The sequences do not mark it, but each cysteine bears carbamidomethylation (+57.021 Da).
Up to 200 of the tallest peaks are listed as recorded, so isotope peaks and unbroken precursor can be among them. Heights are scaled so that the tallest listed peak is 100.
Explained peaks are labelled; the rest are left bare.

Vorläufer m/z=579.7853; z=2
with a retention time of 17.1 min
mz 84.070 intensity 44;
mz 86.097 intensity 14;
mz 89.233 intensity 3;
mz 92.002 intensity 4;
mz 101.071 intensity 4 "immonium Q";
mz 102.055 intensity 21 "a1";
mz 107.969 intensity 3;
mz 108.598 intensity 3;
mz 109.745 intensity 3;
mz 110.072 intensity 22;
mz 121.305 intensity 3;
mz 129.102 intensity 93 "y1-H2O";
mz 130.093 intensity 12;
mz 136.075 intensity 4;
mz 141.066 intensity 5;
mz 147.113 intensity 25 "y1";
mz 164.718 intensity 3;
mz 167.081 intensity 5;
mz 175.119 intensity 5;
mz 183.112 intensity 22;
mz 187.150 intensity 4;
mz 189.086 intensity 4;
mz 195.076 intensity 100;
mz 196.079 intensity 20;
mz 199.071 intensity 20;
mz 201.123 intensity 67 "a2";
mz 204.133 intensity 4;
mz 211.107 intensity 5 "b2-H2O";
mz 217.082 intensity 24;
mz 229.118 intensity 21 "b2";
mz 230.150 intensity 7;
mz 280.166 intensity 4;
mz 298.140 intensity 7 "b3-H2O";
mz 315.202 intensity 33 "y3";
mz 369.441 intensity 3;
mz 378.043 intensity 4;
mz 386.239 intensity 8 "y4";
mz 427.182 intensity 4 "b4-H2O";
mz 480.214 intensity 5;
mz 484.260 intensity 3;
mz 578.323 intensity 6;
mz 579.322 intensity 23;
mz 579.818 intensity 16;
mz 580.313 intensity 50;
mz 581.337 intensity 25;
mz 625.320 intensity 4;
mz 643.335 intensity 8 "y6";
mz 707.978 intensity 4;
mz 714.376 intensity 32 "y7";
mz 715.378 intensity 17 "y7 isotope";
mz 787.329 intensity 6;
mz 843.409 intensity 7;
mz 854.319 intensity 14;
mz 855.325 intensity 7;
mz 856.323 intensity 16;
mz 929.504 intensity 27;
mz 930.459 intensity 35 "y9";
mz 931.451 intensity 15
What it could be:
* EVSEAEQAPAK: secure
Elemental formula: C48H79N13O20 | From protein: (wild Malaysian banana) hypothetical protein (GSMUA_68040.1, A0A804I295) | Measured neutral mass: 1157.556 Da | Stretches of unproven order: E1-V2, S3-E4, E6-Q7, P9-A10

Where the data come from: Derived from Musa AAB Group. Sample conditions: material: fruit pulp; extract: phenol extraction, ammonium acetate precipitation, tryptic digest. The peptides come from proteins digested with trypsin. Data acquired on Q Exactive.